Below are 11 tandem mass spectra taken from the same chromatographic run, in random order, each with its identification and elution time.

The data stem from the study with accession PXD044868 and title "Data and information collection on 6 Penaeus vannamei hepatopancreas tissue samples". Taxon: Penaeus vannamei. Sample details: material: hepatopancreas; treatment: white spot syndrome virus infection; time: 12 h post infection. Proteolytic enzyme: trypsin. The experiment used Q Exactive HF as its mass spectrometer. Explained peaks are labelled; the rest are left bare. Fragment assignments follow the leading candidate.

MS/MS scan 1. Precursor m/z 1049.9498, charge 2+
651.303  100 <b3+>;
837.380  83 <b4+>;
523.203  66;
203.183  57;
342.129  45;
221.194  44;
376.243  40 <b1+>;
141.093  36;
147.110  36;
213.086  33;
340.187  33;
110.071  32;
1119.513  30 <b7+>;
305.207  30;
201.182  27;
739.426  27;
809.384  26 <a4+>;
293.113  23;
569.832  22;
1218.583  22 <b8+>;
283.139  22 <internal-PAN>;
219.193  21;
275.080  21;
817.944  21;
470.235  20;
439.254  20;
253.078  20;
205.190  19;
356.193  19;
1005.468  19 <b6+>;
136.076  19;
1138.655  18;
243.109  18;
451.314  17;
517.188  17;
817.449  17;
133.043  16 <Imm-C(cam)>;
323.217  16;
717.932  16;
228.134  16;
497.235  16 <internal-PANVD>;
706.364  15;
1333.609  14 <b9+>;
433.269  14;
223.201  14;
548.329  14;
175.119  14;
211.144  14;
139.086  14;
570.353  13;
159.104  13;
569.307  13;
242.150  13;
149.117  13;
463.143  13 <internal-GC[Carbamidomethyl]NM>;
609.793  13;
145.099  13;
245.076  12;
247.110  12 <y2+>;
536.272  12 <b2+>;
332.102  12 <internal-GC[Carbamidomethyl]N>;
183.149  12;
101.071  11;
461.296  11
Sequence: [iTRAQ8plex]-AC[Carbamidomethyl]DWPANVDTSGC[Carbamidomethyl]NMP
How sure: 99%
Runners-up: none close
RT: 43.9 min

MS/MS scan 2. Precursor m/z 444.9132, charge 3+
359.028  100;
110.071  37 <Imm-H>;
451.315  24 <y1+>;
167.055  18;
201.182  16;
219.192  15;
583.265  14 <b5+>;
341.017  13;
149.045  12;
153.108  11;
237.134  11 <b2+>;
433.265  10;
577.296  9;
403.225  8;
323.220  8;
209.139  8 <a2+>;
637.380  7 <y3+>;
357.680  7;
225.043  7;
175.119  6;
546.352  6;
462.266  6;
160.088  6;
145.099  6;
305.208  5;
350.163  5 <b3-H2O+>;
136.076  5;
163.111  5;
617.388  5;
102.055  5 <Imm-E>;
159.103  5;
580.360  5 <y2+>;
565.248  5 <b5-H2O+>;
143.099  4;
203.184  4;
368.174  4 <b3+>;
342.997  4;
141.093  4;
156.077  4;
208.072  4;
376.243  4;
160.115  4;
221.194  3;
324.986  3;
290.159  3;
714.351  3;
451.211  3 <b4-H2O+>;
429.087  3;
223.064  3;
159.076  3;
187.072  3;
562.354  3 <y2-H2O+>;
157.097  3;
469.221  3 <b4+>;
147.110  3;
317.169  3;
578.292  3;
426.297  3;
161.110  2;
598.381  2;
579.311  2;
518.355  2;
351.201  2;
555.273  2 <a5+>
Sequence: HVMTNLGEK[iTRAQ8plex]
How sure: 99%
Runners-up: none close
RT: 22.1 min

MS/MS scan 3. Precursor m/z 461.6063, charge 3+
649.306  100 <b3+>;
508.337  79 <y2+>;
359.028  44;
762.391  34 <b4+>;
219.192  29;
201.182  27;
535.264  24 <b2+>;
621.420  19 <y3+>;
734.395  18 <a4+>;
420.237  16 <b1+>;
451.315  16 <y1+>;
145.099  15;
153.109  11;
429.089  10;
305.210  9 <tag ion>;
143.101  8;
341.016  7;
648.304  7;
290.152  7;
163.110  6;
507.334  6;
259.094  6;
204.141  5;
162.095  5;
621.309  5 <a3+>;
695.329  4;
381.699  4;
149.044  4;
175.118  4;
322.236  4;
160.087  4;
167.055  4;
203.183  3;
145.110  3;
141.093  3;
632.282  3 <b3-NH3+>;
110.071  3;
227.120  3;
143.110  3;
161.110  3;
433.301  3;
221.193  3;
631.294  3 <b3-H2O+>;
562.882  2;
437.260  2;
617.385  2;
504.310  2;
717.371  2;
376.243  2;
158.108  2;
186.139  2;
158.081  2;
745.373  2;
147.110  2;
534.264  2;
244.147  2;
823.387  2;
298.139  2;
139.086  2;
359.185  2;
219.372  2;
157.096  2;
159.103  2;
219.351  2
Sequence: [iTRAQ8plex]-DN[Deamidated]NLLGK[iTRAQ8plex]
How sure: 98%
Runners-up: none close
RT: 31.1 min

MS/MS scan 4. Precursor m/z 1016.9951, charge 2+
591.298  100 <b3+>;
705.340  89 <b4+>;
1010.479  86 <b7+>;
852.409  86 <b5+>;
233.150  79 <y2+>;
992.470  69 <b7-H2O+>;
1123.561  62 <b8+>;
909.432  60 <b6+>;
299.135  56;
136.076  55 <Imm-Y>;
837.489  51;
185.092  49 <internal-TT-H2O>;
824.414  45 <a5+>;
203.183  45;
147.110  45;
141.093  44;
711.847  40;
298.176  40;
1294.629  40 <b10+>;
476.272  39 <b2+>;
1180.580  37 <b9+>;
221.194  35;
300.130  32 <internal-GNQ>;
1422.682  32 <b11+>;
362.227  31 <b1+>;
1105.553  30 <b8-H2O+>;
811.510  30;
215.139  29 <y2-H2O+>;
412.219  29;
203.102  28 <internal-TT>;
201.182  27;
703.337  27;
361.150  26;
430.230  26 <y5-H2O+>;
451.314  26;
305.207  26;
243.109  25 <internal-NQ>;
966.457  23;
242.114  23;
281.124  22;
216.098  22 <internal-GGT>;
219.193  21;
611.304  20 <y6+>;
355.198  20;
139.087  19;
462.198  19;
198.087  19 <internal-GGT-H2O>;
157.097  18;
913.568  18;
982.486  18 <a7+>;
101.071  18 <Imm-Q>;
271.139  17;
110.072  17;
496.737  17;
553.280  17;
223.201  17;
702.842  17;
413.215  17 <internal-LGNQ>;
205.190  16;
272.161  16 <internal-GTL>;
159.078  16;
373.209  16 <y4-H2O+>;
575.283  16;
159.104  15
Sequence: [iTRAQ8plex]-GNDNFGTLGNQYGGTTL
How sure: 99%
Runners-up: none close
RT: 44.9 min

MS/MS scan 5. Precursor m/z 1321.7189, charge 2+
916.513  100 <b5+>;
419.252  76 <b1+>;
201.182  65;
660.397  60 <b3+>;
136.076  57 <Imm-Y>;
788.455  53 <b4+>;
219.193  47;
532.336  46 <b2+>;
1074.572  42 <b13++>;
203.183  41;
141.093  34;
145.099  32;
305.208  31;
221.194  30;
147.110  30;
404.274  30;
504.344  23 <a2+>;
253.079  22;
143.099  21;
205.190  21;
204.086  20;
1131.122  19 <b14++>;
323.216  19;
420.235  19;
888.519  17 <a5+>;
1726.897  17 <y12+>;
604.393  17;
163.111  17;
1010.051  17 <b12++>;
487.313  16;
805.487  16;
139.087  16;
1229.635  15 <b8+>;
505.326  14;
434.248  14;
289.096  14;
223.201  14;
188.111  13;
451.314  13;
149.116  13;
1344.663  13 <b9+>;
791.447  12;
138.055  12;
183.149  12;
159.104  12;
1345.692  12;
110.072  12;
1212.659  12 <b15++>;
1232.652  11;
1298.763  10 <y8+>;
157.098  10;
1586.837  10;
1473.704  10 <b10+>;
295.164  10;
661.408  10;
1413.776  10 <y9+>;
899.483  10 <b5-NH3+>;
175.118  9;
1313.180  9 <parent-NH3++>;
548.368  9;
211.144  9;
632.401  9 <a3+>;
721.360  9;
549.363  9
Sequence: [iTRAQ8plex]-NLQQQPTDDELK[iTRAQ8plex]EIYSL
How sure: 99%
Runners-up: none close
RT: 50.1 min

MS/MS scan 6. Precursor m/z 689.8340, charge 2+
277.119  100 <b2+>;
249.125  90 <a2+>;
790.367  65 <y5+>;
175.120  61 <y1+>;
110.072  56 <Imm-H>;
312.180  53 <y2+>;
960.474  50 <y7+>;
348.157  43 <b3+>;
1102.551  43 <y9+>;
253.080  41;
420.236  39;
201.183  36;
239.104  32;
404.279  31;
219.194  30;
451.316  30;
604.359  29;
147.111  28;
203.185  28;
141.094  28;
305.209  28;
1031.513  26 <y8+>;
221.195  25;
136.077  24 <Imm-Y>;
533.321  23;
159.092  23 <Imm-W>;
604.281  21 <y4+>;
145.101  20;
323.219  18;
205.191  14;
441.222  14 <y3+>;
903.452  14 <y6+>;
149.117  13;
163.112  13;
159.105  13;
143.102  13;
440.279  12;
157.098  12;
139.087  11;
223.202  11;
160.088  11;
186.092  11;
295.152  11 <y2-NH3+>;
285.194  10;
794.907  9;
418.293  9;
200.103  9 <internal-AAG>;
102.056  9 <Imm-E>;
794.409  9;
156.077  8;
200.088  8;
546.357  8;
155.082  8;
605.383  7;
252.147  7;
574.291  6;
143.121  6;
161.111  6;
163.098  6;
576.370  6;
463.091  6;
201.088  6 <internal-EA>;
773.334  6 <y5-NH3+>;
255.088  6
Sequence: FEAAGIWYEHR
How sure: 99%
Runners-up: none close
RT: 37.6 min

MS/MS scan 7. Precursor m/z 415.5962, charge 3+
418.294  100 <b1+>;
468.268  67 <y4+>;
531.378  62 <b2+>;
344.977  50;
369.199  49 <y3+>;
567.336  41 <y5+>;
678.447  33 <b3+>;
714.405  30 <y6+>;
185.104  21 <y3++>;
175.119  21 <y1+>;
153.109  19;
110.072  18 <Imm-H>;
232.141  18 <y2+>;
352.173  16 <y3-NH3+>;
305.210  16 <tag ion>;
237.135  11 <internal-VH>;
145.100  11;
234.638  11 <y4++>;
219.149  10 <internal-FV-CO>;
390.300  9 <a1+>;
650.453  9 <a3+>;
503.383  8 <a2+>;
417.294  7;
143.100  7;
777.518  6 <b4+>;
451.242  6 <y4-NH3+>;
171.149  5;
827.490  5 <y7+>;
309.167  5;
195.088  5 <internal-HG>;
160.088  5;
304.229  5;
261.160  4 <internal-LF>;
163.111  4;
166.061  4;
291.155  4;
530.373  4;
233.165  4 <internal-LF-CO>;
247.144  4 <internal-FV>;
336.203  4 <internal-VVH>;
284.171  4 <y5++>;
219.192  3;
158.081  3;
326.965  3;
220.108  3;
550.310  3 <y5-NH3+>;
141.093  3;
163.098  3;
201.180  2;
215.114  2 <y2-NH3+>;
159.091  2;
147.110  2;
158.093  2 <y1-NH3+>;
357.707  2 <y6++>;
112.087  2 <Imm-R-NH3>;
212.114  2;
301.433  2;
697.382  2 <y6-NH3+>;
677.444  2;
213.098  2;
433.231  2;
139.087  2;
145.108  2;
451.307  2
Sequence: [iTRAQ8plex]-LLFVVHGR
How sure: 99%
Runners-up: none close
RT: 43.5 min

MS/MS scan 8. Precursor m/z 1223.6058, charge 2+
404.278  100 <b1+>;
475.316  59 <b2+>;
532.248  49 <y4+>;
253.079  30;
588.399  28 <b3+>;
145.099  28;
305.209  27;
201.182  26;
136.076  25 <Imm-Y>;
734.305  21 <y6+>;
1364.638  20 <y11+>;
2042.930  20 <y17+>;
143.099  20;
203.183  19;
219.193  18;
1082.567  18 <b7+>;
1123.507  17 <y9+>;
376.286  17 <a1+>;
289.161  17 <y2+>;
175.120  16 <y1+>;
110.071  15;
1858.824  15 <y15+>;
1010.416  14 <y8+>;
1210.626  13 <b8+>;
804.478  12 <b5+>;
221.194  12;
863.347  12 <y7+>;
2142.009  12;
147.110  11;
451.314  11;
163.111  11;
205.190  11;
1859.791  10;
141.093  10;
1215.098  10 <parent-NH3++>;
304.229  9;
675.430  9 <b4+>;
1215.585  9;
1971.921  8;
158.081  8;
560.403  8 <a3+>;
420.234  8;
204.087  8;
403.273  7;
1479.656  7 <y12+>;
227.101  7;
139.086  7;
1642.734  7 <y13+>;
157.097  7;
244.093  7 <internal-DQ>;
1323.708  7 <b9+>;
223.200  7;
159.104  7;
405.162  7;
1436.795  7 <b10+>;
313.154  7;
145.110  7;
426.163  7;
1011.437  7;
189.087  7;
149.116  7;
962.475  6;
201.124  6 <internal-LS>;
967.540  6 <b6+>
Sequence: [iTRAQ8plex]-VALSEYDQILFESDNENR
How sure: 99%
Runners-up: none close
RT: 52.8 min

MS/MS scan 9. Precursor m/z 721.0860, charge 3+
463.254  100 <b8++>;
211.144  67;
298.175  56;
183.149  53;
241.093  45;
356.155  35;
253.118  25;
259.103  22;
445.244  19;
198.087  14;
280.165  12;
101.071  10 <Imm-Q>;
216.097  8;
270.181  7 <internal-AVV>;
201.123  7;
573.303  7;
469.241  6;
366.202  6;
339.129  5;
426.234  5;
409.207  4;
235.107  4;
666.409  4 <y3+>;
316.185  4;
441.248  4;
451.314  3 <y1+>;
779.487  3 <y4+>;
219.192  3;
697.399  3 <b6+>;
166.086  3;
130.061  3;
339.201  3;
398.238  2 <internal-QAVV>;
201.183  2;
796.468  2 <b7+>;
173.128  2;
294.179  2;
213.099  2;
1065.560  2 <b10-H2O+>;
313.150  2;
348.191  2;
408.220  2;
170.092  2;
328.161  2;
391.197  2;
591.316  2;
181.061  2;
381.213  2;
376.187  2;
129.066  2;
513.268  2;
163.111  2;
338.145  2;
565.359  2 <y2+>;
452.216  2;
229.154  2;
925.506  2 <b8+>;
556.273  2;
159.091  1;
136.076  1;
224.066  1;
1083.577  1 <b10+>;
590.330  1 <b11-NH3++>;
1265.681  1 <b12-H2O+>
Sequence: RIEQAVVEGTISVLTNK[iTRAQ8plex]
How sure: 98%
Runners-up: none close
RT: 48.0 min

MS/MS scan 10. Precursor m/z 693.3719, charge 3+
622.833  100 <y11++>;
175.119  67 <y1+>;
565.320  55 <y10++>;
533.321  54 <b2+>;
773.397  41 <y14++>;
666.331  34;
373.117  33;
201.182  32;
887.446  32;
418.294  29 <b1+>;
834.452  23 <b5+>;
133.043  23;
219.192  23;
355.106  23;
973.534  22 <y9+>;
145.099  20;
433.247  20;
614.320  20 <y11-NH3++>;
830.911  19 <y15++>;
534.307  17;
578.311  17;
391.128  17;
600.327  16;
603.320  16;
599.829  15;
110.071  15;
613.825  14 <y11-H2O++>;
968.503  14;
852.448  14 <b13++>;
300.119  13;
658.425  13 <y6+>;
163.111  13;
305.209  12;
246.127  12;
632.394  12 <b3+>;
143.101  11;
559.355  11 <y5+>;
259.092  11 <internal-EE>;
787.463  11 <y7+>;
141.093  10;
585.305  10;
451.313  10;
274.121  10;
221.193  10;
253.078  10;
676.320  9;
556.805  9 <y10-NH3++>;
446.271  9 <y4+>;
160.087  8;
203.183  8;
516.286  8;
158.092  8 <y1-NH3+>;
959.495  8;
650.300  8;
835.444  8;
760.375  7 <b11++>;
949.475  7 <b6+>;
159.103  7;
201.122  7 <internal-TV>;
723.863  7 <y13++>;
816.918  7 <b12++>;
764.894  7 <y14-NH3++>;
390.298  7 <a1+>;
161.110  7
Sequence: [iTRAQ8plex]-IDVSN[Deamidated]N[Deamidated]RGEEVLATVR
How sure: 99%
Runners-up: none close
RT: 38.5 min

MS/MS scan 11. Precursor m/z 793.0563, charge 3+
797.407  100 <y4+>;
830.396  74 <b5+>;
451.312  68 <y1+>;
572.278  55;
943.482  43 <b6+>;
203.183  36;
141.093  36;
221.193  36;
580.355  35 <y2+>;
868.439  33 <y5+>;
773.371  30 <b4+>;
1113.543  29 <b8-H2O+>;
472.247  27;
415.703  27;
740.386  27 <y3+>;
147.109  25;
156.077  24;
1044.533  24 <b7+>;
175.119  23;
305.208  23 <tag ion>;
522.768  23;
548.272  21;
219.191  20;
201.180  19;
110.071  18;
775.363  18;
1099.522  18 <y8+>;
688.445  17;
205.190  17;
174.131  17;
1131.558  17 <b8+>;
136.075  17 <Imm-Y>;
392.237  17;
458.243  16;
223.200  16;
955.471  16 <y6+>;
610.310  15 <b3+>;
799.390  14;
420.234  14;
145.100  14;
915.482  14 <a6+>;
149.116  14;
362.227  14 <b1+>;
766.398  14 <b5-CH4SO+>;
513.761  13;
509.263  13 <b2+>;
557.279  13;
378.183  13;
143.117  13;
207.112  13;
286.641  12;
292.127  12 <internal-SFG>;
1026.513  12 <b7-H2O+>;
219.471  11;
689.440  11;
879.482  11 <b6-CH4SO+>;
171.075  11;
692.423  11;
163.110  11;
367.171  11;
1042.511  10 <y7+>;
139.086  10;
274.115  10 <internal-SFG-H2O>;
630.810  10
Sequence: [iTRAQ8plex]-GM[Oxidation]TYGITSFGSSAGC[Carbamidomethyl]EK[iTRAQ8plex]
How sure: 99%
Runners-up: none close
RT: 36.5 min